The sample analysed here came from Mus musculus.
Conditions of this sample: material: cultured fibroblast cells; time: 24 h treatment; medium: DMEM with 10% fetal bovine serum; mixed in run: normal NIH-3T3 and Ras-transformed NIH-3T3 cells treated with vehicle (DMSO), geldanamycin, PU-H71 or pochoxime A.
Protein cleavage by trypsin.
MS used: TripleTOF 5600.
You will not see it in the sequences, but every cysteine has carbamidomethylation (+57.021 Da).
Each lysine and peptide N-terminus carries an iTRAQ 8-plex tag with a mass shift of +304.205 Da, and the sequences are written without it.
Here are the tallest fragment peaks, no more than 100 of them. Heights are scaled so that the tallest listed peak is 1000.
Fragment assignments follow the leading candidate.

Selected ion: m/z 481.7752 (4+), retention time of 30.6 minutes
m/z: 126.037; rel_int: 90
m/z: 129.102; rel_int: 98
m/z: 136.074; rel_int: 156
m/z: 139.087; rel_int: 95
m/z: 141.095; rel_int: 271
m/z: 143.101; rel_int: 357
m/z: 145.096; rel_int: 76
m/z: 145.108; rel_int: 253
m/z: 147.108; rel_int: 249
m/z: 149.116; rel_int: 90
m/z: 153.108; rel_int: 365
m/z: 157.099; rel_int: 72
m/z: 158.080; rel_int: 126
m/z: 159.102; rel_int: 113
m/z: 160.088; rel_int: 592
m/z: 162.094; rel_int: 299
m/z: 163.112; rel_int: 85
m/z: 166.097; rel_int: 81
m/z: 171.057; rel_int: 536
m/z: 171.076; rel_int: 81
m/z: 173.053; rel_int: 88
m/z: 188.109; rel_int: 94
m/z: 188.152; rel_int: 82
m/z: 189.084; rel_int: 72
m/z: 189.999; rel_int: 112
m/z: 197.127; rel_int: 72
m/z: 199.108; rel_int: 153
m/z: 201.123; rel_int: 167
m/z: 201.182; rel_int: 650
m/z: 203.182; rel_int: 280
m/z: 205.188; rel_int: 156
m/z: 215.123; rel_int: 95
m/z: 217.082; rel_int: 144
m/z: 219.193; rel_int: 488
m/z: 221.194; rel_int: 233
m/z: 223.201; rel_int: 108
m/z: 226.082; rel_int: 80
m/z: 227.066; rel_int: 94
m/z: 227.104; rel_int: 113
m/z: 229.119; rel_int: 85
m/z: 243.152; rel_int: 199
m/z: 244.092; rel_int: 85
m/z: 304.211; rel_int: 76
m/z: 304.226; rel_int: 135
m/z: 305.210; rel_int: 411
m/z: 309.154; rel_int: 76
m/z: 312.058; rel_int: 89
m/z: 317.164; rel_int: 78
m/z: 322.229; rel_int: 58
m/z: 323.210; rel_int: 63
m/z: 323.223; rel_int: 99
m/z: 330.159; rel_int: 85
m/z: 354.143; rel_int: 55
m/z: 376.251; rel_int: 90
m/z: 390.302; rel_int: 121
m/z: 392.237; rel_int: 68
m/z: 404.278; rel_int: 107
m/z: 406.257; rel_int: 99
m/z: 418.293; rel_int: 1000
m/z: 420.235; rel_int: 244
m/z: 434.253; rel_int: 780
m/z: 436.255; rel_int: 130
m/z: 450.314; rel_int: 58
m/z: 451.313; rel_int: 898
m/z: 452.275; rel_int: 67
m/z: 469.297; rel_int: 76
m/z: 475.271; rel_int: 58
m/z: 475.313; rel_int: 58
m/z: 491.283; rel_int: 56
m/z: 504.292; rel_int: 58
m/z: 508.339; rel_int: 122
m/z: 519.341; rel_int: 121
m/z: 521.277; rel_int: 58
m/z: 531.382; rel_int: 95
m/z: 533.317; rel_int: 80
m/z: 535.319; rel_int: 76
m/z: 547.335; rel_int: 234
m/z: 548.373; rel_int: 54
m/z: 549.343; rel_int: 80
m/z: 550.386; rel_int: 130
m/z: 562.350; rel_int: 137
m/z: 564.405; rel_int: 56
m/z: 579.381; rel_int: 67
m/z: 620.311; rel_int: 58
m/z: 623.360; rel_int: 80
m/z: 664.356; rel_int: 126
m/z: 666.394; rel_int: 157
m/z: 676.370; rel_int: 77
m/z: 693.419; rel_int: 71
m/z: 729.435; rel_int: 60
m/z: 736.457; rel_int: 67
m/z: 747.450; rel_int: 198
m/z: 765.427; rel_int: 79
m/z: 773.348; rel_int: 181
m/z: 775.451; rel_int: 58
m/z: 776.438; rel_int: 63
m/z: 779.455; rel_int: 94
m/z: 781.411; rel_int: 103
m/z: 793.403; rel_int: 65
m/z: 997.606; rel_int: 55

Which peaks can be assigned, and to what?
  451.313 y1
  579.381 y2
  693.419 y3
  418.293 b1
  531.382 b2
  747.450 b4
  562.350 y2-NH3
  729.435 b4-H2O
  390.302 a1
  305.210 intact tag

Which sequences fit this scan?
LITDLQDQNQK, probability 99%